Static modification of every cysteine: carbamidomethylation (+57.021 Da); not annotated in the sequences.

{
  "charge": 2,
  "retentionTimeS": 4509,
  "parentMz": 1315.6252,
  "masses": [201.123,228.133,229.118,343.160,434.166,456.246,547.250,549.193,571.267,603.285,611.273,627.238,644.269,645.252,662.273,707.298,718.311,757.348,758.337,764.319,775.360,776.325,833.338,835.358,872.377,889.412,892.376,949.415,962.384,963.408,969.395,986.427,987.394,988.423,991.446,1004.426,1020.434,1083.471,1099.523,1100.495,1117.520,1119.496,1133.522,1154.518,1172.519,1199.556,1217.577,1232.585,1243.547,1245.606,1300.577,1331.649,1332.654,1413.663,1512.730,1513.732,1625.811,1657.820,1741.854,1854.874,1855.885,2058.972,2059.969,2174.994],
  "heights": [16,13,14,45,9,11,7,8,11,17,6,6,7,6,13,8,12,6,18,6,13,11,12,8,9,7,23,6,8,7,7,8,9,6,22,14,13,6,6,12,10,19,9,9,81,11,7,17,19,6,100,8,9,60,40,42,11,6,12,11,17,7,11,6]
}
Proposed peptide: DLNLDGFNDIVIGAPLEDDHGGAVY at M+1
Match probability: 0.90
Mods: none | Matched intensity: 72% | Source protein: Integrin alpha-1 (ITGA1, P56199) | Position in protein: 580-604 | Protein's organism: Homo sapiens | Precursor neutral mass: 2629.236 Da (M+1 peak) | Order taken from the database: D1-L2, G6-F7, P15-L16, H20-Y25
Peak annotations: 201.123 -> a2+, 228.133 -> int(LN), 229.118 -> b2+, 343.160 -> b3+, 434.166 -> int(DGFN), 456.246 -> b4+, 571.267 -> b5+, 603.285 -> y6+, 611.273 -> b6-NH3+, 707.298 -> int(PLEDDH), 718.311 -> y7+, 757.348 -> b7-H2O+, 758.337 -> b7-NH3+, 775.360 -> b7+, 833.338 -> y8+, 872.377 -> b8-NH3+, 889.412 -> b8+, 962.384 -> y9+, 986.427 -> b9-H2O+, 987.394 -> b9-NH3+, 1004.426 -> b9+, 1100.495 -> b10-NH3+, 1117.520 -> b10+, 1154.518 -> y11-H2O+, 1172.519 -> y11+, 1199.556 -> b11-NH3+, 1243.547 -> y12+, 1300.577 -> y13+, 1413.663 -> y14+, 1512.730 -> y15+, 1513.732 -> y15+ isotope, 1625.811 -> y16+, 1854.874 -> y18+, 1855.885 -> y18+ isotope, 2058.972 -> y20+, 2059.969 -> y20+ isotope

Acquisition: Source species: Homo sapiens. Conditions of this sample: strain: HCA2-hTert; material: primary fibroblasts; genotype: ATG5 knockout; treatment: heavy SILAC labeling (13C6 Arg, 13C6 Lys); time: 4 days of labeling; medium: SILAC MEM with 15% dialyzed FBS; setting: confluent quiescent culture; fraction: 3. Tandem mass spectra were obtained by HCD.